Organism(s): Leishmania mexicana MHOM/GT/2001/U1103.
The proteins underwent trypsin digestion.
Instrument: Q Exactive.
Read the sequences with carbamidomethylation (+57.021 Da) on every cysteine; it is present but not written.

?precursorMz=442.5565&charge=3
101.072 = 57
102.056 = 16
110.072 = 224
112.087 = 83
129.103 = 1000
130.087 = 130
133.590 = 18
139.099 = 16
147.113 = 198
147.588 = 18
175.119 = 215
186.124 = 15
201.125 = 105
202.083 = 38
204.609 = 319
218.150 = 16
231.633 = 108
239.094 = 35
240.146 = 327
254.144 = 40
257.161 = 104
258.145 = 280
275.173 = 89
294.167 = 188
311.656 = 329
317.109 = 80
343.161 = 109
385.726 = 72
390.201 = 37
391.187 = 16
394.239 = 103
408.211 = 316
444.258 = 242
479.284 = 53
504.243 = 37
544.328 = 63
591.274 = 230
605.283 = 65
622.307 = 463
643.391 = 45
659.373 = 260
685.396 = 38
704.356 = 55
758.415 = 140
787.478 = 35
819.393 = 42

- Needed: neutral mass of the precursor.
  The m/z less the proton mass (1.00728), all multiplied by 3, is 1324.648 Da.

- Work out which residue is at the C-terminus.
  That is lysine (K).

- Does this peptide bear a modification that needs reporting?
  No, none to report.

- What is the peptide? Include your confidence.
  {"RHNVDISNDQK": "confident"}

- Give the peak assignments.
  101.07 imm(Q) | 110.07 imm(H) | 112.09 imm(R-NH3) | 129.10 y1-H2O | 130.09 y1-NH3 | 147.11 y1 | 147.59 b2²⁺ | 201.13 IS internal | 202.08 SN internal | 204.61 b3²⁺ | 254.14 b4²⁺ | 257.16 y2-H2O | 258.15 y2-NH3 | 275.17 y2 | 294.17 b2 | 311.66 b5²⁺ | 317.11 SND internal | 390.20 y3 | 391.19 b3-NH3 | 408.21 b3 | 504.24 y4 | 591.27 y5 | 605.28 b5-NH3 | 622.31 b5 | 704.36 y6 | 819.39 y7

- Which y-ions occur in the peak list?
  y1, y2, y3, y4, y5, y6 and y7.